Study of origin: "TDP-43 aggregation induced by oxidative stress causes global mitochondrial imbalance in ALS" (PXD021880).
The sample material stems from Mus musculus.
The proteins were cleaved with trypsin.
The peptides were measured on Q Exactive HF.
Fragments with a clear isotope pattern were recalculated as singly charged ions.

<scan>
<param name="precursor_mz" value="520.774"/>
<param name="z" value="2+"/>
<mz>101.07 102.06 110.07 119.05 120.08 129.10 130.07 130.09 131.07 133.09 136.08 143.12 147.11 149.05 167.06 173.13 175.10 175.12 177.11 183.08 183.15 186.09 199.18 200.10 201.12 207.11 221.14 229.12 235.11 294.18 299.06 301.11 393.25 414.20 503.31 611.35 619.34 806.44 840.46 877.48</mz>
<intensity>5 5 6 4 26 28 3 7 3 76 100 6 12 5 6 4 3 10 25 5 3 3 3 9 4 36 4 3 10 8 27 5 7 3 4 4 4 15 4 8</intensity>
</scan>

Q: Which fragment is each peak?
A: imm(Q) 101.07 | imm(E) 102.06 | imm(F) 120.08 | y1-H2O 129.10 | y1-NH3 130.09 | imm(Y) 136.08 | y1 147.11 | int. GQ 186.09 | int. EV-CO 201.12 | a2 207.11 | int. EV 229.12 | b2 235.11 | y2 294.18 | y3 393.25 | int. GQEV 414.20 | y7 806.44 | y8 877.48

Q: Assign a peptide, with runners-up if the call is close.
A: YAGQEVVFK
Match probability: 0.99
Not ruled out: -

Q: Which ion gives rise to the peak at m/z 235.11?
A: m/z 235.11 = b2; the first 2 residues (YA), charge 1+.